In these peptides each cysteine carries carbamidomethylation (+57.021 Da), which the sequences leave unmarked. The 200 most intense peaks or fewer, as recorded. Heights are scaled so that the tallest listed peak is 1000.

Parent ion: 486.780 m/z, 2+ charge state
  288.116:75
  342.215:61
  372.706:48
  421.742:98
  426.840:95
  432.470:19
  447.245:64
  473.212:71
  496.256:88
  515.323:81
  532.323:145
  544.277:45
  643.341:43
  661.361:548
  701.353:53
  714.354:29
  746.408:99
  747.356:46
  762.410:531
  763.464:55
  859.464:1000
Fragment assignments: 532.323 -> y5, 661.361 -> y6, 762.410 -> y7, 859.464 -> y8, 643.341 -> y6-H2O, 372.706 -> y7-H2O(2+)
Possible peptides:
1) IPTEGAKTR: 99%
Modifications: none | Monoisotopic mass: 971.5400 Da | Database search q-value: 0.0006 | Protein match: DNA-directed RNA polymerase subunit beta' (rpoC, Q9AAU1) | Organism: Caulobacter vibrioides | Observed mass: 971.545 Da

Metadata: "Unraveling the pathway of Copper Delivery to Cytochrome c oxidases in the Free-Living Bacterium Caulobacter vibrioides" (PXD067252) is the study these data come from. The sample material stems from Caulobacter vibrioides NA1000. Sample conditions: strain: NA1000; material: whole cells. Cleaved with trypsin. Instrument = timsTOF Pro.